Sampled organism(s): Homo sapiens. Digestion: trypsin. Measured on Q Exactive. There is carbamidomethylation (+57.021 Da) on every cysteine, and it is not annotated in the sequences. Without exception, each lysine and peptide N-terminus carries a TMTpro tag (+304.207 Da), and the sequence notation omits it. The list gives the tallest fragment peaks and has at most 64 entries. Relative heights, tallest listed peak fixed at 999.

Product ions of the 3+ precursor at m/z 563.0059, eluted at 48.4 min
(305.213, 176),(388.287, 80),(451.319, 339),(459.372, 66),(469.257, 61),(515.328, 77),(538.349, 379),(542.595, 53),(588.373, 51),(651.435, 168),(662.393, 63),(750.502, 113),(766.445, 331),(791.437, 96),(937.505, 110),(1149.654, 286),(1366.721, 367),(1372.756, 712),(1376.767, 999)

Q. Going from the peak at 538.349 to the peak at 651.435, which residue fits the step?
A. Difference 113.086, in line with leucine or isoleucine (L/I) (residue mass 113.084).

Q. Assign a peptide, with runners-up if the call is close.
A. ARFEEVLSK - almost certain, 99%

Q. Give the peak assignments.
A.
y(1)+: 451.32
y(2)+: 538.35
y(3)+: 651.44
y(4)+: 750.50
b(5)+: 937.51
b(5)++: 469.26
b(7)+: 1149.65
b(2)-NH3+: 515.33
b(3)-NH3+: 662.39
b(4)-NH3+: 791.44
intact tag: 305.21

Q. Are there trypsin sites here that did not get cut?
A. Missed sites: 1, after R2.